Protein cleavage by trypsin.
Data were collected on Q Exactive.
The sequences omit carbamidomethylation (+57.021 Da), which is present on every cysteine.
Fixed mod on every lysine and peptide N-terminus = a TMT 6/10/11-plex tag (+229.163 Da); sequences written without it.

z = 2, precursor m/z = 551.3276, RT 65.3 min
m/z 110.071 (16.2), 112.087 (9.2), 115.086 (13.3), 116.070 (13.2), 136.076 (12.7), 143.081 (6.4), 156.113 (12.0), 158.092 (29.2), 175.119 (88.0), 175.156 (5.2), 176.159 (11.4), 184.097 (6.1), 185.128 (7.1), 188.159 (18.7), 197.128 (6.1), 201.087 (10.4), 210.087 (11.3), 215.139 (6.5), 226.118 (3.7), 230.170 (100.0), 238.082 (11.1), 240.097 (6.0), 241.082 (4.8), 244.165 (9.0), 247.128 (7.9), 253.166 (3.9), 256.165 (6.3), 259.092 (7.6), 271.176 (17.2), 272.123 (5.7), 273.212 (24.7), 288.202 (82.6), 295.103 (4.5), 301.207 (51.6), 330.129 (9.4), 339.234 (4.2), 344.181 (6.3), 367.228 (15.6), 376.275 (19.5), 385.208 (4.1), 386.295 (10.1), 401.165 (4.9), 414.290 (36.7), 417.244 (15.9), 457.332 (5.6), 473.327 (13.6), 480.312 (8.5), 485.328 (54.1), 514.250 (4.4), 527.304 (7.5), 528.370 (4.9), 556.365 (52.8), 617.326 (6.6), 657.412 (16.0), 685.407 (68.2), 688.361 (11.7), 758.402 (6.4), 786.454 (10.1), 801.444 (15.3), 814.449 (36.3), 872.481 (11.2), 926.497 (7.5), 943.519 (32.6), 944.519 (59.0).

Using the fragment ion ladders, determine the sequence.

Charge 2+ and m/z 551.3276 put the neutral mass of the precursor at 1100.641 Da.

In the y series, reading runs from the C-terminus and begins at water plus a proton (19.018):
y1 175.119: +156.101 = R
y2 288.202: +113.083 = L/I
y3 417.244: +129.042 = E
y5 617.326: +200.082 = a gap consistent with A + E
y6 688.361: +71.035 = A
y7 801.444: +113.083 = L/I
Gap from the last y ion to MH+: 300.20 = A with the terminal +229.16

Take a proton (1.007) as the start and read the b series from the N-terminus:
b1 301.207: +300.200 = A with the terminal +229.16
b2 414.290: +113.083 = L/I
b3 485.328: +71.038 = A
b4 556.365: +71.037 = A
b5 685.407: +129.042 = E
b6 814.449: +129.042 = E
Remaining mass between the last b ion and MH+ - H2O: 269.19 = a gap consistent with L/I + R

Peptide match ALAAEEIR; calc. mass 1100.639 Da. The steps do not tell L from I, so the letters chosen there are not shown by the ladders.

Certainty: 99%
Fragment annotation: 112.087 [Imm-R-NH3], 115.086 [internal AA-CO], 143.081 [internal AA], 158.092 [y1-NH3+], 175.119 [y1+], 185.128 [internal LA], 201.087 [internal AE], 230.170 [tag ion], 241.082 [internal EE-H2O], 256.165 [internal LAA], 259.092 [internal EE], 271.176 [y2-NH3+], 272.123 [internal AAE], 273.212 [a1+], 288.202 [y2+], 301.207 [b1+], 330.129 [internal AEE], 385.208 [internal LAAE], 386.295 [a2+], 401.165 [internal AAEE], 414.290 [b2+], 417.244 [y3+], 457.332 [a3+], 485.328 [b3+], 528.370 [a4+], 556.365 [b4+], 617.326 [y5+], 657.412 [a5+], 685.407 [b5+], 688.361 [y6+], 786.454 [a6+], 801.444 [y7+], 814.449 [b6+]